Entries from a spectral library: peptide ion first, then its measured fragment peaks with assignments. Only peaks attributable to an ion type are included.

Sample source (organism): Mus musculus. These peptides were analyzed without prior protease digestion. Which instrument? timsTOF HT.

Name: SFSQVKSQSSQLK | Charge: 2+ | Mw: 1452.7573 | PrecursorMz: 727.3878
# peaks
	235.107=64 (b2)
	260.196=86 (y2)
	322.140=72 (b3)
	363.168=69 (FSQ internal)
	432.184=242 (b4-H2O)
	450.195=144 (b4)
	475.286=83 (y4)
	532.244=110 (b5-NH3)
	549.268=371 (b5)
	562.319=88 (y5)
	566.819=87 (y10²⁺)
	597.789=208 (b11²⁺)
	601.823=165 (y11-NH3²⁺)
	610.334=999 (y11²⁺)
	683.872=115 (y12²⁺)
	690.375=70 (y6)
	718.381=114 (prec-H2O²⁺)
	747.375=73 (b7-NH3)
	764.391=154 (b7)
	777.411=653 (y7)
	892.456=98 (b8)
	905.512=542 (y8)
	1004.574=90 (y9)
//
Est. probability: 99%